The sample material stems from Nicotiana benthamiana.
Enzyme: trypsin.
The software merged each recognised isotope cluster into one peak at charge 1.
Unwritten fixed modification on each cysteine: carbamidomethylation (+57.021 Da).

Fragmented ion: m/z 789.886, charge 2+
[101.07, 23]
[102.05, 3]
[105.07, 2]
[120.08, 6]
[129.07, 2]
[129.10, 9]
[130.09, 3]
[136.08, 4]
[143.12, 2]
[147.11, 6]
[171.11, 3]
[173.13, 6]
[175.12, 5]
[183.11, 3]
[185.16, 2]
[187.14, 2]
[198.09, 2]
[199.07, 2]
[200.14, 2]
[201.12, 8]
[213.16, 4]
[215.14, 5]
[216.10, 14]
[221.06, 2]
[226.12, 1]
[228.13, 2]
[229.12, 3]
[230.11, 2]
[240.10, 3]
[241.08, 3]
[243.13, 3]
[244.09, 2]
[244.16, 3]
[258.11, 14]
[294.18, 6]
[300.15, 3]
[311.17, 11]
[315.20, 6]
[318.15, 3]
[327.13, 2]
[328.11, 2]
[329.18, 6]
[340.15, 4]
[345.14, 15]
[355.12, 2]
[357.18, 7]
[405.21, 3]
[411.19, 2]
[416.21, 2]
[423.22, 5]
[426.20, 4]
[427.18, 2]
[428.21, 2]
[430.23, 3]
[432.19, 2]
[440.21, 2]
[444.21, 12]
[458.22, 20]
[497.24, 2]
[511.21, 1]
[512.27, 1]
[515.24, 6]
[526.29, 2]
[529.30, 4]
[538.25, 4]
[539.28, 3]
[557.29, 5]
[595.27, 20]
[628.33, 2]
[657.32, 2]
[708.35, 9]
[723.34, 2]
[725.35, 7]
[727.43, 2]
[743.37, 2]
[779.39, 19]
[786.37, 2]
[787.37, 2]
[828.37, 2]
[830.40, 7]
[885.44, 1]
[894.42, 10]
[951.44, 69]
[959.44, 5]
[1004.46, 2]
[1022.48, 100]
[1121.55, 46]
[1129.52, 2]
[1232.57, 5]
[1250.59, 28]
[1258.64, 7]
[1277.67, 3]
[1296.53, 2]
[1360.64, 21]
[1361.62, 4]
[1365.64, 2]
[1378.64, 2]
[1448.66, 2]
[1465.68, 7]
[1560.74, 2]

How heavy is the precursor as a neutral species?
M = (m/z − 1.00728) × 2 = 1577.757 Da.

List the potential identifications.
ISQEVAGDALGDEFK
Est. probability: 99%
Competing matches: none in contention

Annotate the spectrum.
101.07 [immonium Q], 102.05 [immonium E], 120.08 [immonium F], 129.07 [internal AG], 129.10 [y1-H2O], 130.09 [y1-NH3], 143.12 [internal VA-CO], 147.11 [y1], 171.11 [internal VA], 173.13 [a2], 183.11 [b2-H2O], 198.09 [internal SQ-H2O], 201.12 [b2], 216.10 [internal SQ], 228.13 [internal VAG], 229.12 [internal EV], 230.11 [internal QE-CO], 240.10 [internal QE-H2O], 244.09 [internal AGD], 258.11 [internal QE], 294.18 [y2], 300.15 [internal EVA], 311.17 [b3-H2O], 327.13 [internal SQE-H2O], 329.18 [b3], 345.14 [internal SQE], 357.18 [internal QEV], 405.21 [y3-H2O], 423.22 [y3], 428.21 [internal QEVA], 430.23 [a4], 440.21 [b4-H2O], 444.21 [internal SQEV], 458.22 [b4], 529.30 [a5], 538.25 [y4], 539.28 [b5-H2O], 557.29 [b5], 595.27 [y5], 628.33 [b6], 708.35 [y6], 779.39 [y7], 894.42 [y8], 951.44 [y9], 1004.46 [y10-H2O], 1022.48 [y10], 1121.55 [y11], 1232.57 [y12-H2O], 1250.59 [y12], 1360.64 [y13-H2O], 1361.62 [y13-NH3], 1378.64 [y13], 1448.66 [y14-NH3], 1465.68 [y14]